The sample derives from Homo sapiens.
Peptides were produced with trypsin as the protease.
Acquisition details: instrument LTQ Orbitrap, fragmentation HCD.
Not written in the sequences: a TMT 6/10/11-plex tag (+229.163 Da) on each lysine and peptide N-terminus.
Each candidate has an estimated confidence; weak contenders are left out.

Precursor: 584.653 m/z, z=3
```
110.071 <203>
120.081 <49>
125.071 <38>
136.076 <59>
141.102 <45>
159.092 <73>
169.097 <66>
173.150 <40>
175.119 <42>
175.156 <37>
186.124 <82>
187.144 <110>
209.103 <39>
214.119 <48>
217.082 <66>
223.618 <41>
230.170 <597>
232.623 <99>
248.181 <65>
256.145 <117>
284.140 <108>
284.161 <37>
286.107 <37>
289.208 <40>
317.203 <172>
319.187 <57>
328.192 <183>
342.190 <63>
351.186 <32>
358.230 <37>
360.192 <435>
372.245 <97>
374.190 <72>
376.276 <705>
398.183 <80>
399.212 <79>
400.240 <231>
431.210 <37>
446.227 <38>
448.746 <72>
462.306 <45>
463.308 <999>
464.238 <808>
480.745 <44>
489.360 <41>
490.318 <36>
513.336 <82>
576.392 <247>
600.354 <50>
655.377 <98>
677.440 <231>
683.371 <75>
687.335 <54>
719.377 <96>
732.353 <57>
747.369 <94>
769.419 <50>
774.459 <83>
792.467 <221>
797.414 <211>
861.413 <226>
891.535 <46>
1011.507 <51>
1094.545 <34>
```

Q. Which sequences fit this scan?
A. SM(+15.99)PWNVDTLSK
Probability: 0.99

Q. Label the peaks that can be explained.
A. Imm-W (159.092), NV-CO internal (186.124), NV internal (214.119), DT internal (217.082), cleaved tag (230.170), PW-CO internal (256.145), PW internal (284.140), a1 (289.208), b1 (317.203), y1 (376.276), PWN internal (398.183), b2-CH4SO (400.240), b2-H2O (446.227), y2 (463.308), b2 (464.238), y3 (576.392), y4 (677.440), b4-CH4SO (683.371), a4 (719.377), b4 (747.369), y5-H2O (774.459), y5 (792.467), b5-CH4SO (797.414), b5 (861.413), y6 (891.535), b7-CH4SO (1011.507)

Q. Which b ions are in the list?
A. b1, b2, b4 and b5.

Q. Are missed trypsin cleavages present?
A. None present.